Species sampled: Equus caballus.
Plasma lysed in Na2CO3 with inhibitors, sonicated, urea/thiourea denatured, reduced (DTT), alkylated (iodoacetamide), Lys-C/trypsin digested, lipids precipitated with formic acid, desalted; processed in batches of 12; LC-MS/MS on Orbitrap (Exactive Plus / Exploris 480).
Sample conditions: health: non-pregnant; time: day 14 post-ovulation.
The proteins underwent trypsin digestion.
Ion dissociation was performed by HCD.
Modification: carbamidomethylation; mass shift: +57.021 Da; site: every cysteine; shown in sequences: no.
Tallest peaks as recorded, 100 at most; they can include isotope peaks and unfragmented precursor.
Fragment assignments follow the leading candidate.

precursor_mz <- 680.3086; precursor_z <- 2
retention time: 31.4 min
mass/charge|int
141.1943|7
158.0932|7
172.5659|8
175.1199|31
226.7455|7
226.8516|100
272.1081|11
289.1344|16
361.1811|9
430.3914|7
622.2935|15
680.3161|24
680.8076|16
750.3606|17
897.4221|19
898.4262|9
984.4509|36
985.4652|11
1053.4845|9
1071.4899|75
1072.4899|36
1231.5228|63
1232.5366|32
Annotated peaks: 1071.4899 y9 | 1231.5228 y10 | 1072.4899 y9+i | 984.4509 y8 | 1232.5366 y10+i | 175.1199 y1 | 680.3161 precursor²⁺ | 897.4221 y7 | 750.3606 y6 | 289.1344 b2 | 622.2935 y5 | 272.1081 b2-NH3 | 1053.4845 y9-H2O | 361.1811 y3 | 898.4262 y7+i | 158.0932 y1-NH3
Call: KCSSFQNFGER 99%
Modified residues: only the fixed ones | Calculated monoisotopic mass: 1358.6037 Da | Precursor mass error: -0.8 ppm | Share of listed intensity explained: 72% | Cleavages seen: 8 of 10 | Protein match: Albumin (ALB, P35747) | Organism: Equus caballus | Cleavage: one end was not made by the enzyme | Stretches of unproven order: N7-F8, G9-E10